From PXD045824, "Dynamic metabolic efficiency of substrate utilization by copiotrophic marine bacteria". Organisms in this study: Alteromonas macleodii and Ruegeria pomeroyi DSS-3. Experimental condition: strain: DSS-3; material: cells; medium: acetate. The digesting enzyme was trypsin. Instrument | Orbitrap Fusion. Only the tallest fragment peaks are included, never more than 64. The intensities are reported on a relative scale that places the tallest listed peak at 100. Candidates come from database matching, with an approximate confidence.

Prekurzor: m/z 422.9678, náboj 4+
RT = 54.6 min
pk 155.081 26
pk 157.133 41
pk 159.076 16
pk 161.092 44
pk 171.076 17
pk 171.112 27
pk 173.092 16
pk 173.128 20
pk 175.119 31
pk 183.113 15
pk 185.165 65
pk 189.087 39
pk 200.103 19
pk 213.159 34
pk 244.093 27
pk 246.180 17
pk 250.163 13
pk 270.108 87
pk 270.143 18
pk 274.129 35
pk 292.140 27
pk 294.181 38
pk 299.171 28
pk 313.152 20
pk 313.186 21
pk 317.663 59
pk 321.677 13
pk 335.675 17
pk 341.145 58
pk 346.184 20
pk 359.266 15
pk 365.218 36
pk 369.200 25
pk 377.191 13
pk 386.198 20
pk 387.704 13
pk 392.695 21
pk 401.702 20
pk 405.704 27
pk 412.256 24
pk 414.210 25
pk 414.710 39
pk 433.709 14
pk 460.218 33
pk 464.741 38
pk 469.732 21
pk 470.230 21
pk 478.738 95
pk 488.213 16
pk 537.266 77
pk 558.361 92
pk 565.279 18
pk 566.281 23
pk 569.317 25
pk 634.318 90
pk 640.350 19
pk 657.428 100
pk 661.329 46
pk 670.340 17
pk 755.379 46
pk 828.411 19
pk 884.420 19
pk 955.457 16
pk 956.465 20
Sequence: GPHLQHTGQVPGDAFK
Certainty: almost certain
Lower-ranked matches: nothing close
Mods: none
Cleavages seen: 10 of 15
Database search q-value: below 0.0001
Order taken from the database: G1-P2, L4-H6, G12-D13, F15-K16
Matched peaks:
- 478.738: b9++
- 634.318: y6+
- 270.108: internal PGD
- 537.266: y5+
- 317.663: y6++
- 341.145: internal PGDA
- 414.710: b8++
- 294.181: y2+
- 365.218: y3+
- 274.129: b3-H2O+
- 292.140: b3+
- 244.093: internal GDA
- 405.704: b8-H2O++
- 155.081: b2+
- 470.230: b9-NH3++
- 469.732: b9-H2O++
- 386.198: b7++
- 956.465: b9+
- 828.411: b8+
- 670.340: b6+
- 335.675: b6++
- 488.213: internal PGDAF
- 183.113: y3++
- 377.191: b7-H2O++